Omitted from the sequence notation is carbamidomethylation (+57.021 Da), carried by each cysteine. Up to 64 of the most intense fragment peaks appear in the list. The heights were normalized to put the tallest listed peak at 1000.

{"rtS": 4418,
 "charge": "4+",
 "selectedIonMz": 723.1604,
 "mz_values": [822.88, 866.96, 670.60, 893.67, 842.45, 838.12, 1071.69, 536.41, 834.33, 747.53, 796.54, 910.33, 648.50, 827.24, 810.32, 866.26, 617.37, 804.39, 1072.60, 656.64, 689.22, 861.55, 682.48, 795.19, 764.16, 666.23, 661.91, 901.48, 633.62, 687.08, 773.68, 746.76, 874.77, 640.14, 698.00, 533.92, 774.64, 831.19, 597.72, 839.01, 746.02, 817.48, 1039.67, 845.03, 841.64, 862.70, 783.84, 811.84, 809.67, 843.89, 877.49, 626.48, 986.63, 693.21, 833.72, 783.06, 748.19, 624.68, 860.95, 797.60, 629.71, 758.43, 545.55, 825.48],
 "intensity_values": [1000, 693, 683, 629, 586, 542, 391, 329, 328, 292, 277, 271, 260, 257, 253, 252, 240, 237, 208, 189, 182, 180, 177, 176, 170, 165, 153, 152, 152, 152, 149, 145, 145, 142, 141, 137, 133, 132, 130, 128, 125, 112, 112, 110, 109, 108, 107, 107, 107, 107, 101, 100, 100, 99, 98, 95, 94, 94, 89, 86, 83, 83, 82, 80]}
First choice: VLPDPKPARSCVAVKTVPLSTQGVKIE
Estimated confidence: 0.90
PTMs: only the fixed ones; Calculated monoisotopic mass: 2888.6157 Da; Precursor mass error: -1.1 ppm; Bonds covered: 7 of 26; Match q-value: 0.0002; Protein match: Protein mmf1, mitochondrial (mmf1, O43003); Residues: 129-155; Residues whose order the peaks leave open: V1-D4, P5-P7, A8-V14, T16-V17, P18-L19, S20-Q22, G23-E27
Ions assigned:
545.55	y5+
861.55	y8+
1071.69	y10+
536.41	y10++
822.88	y23+++
747.53	b7+
746.02	b14++
810.32	b15++
910.33	b17++
862.70	y8+ 13C
1072.60	y10+ 13C

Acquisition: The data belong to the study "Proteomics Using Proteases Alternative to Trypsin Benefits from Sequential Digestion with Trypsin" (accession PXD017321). Organism: Schizosaccharomyces pombe OY26. Sample conditions: strain: oy26; material: whole cell lysate; extract: in-gel digest with GluC. Proteolytic enzyme: Glu-C. Precursors were fragmented using CID; instrument: LTQ Orbitrap Elite. Fragment m/z values are accurate only to about 0.5.